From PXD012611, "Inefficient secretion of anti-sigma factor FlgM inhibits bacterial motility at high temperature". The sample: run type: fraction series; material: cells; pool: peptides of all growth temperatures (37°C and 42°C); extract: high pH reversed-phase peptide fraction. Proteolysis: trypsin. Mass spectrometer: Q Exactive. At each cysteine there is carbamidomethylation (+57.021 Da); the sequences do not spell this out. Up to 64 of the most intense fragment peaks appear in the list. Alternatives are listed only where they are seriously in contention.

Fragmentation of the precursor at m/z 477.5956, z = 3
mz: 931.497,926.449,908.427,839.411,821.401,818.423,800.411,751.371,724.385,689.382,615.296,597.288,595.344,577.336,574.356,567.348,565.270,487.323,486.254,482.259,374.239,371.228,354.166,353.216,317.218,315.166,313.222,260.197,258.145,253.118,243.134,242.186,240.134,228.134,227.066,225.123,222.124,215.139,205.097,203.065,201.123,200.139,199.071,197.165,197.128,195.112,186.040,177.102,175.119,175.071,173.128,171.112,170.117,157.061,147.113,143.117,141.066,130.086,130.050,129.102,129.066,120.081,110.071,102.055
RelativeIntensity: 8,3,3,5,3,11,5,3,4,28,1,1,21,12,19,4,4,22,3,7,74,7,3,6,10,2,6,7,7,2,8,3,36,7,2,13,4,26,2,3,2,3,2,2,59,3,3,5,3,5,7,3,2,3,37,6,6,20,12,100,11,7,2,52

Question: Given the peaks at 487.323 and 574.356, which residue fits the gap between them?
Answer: The spacing comes out at 87.033. That corresponds to serine (S), residue mass 87.032.

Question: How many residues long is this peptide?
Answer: 13 residues long.

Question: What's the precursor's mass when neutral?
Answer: It is 1429.765 Da, since (m/z − 1.00728) × 3 gives that value.

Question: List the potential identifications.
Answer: ELEKLEN[Deamidated]SLGGIK (high, 99%)

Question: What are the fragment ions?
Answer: a1 (102.055); y1-H2O (129.102); y1-NH3 (130.086); internal LG-CO (143.117); y1 (147.113); internal LG (171.112); internal SL-CO (173.128); internal N[Deamidated]S-CO (175.071); internal SL (201.123); internal N[Deamidated]S (203.065); a2 (215.139); b2-H2O (225.123); internal LGG (228.134); internal EK-H2O (240.134); y2-H2O (242.186); b2 (243.134); internal EK (258.145); y2 (260.197); internal SLGG (315.166); y3 (317.218); internal LEK-H2O (353.216); b3-H2O (354.166); internal LEK (371.228); y4 (374.239); b4-H2O (482.259); internal KLEN[Deamidated] (486.254); y5 (487.323); y6 (574.356); b5-H2O (595.344); y7 (689.382); b6-H2O (724.385); y8-H2O (800.411); y8 (818.423); b7-H2O (839.411); b8-H2O (926.449)

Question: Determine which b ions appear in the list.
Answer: b2.

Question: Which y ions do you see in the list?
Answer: y1, y2, y3, y4, y5, y6, y7 and y8.

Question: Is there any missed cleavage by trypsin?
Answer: 1, namely after K4.